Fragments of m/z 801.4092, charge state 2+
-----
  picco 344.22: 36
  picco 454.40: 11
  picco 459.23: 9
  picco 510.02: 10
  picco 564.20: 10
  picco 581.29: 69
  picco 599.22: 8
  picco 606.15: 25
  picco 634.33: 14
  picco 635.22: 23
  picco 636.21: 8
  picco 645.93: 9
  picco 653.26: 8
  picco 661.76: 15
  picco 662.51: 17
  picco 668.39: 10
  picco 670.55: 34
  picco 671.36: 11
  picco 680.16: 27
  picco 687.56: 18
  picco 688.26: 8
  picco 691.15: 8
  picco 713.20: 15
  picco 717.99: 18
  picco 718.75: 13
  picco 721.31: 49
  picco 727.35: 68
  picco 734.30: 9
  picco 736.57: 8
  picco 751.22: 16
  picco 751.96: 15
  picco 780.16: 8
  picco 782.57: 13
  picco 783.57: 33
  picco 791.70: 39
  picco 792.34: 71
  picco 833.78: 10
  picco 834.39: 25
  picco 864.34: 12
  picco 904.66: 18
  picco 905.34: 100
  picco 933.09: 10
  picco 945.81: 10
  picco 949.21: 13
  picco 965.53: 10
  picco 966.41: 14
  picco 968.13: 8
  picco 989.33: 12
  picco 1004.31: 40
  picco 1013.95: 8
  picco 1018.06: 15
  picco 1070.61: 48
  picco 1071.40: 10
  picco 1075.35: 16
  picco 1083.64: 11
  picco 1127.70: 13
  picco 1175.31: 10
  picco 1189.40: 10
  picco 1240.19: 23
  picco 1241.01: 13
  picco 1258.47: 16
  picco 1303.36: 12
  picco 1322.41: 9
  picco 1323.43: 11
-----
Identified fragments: 344.22 y2, 459.23 y3, 606.15 y4, 721.31 y5, 834.39 y6, 905.34 y7, 1004.31 y8, 1075.35 y9, 1189.40 y10, 1303.36 y11, 1258.47 b12, 510.02 b5-NH3, 581.29 b6-NH3, 680.16 b7-NH3, 751.22 b8-NH3, 864.34 b9-NH3, 792.34 p-H2O 2+
Peptide call: QGLNNAVALDFDYR[Label:13C(6)] 99%
Modifications: a heavy SILAC label on R14
Calculated monoisotopic mass: 1600.7941 Da
Backbone bonds with an ion: 10 of 13
Source protein: Prolow-density lipoprotein receptor-related protein 1 (Lrp1, Q91ZX7)
Measured neutral mass: 1600.804 Da

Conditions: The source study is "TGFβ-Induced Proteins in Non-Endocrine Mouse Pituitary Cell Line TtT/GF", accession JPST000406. This one is from Mus musculus. Experimental condition: strain: TtT/GF; material: cultured cells; silac mix: vehicle (light) and SB431542 TGFβ receptor I inhibitor (heavy); fraction: fraction 3. The digest was prepared with trypsin. Recorded on LTQ Orbitrap. MS2 resolution: low (0.5 m/z tolerance).